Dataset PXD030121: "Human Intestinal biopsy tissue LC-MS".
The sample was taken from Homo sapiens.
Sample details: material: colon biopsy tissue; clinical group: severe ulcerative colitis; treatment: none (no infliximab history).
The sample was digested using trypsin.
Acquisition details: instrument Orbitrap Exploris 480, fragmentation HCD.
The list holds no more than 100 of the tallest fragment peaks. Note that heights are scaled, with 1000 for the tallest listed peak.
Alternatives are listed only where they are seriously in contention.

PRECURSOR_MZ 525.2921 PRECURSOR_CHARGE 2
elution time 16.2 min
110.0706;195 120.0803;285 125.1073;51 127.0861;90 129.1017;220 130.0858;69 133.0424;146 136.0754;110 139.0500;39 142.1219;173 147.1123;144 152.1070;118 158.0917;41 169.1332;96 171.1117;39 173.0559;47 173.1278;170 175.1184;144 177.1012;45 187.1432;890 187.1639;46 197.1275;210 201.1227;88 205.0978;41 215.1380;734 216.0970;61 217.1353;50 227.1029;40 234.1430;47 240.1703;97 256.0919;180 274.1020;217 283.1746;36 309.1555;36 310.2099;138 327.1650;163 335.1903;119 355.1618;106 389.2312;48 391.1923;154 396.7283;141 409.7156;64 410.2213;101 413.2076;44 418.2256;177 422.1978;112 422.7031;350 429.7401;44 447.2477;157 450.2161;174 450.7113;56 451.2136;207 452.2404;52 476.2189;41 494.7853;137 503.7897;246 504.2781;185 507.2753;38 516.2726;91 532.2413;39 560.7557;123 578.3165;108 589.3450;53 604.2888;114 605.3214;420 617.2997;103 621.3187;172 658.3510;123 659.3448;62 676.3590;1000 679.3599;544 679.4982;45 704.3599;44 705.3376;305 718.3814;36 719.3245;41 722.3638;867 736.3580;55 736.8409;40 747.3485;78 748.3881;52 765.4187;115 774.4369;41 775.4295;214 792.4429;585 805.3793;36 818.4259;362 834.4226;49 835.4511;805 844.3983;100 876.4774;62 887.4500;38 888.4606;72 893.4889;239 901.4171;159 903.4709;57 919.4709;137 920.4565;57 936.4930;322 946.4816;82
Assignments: 147.1123 is y1 +K, 234.1430 is y2 +S, 335.1903 is y3 +T, 450.2161 is y4 +D, 621.3187 is y5 +K(+43.01), 722.3638 is y6 +T, 835.4511 is y7 +I, 418.2256 is y7(2+), 936.4930 is y8 +T, 215.1380 is b2 +LT, 903.4709 is b8, 452.2404 is b8(2+), 129.1017 is y1-H2O, 130.0858 is y1-NH3, 604.2888 is y5-NH3, 704.3599 is y6-H2O, 705.3376 is y6-NH3, 818.4259 is y7-NH3, 409.7156 is y7-NH3(2+), 919.4709 is y8-NH3, 197.1275 is b2-H2O, 310.2099 is b3-H2O, 187.1432 is a2
Proposed sequence: LTITK(+43.01)DTSK (highly likely, 90%)
PTMs: carbamylation on K5; Calculated mass: 1048.5764 Da; Precursor error: -6.5 ppm; Matched intensity: 39%; Protein match: Immunoglobulin heavy variable 2-5 (IGHV2-5, P01817); Protein's organism: Homo sapiens; Order not fixed by the main ion series: none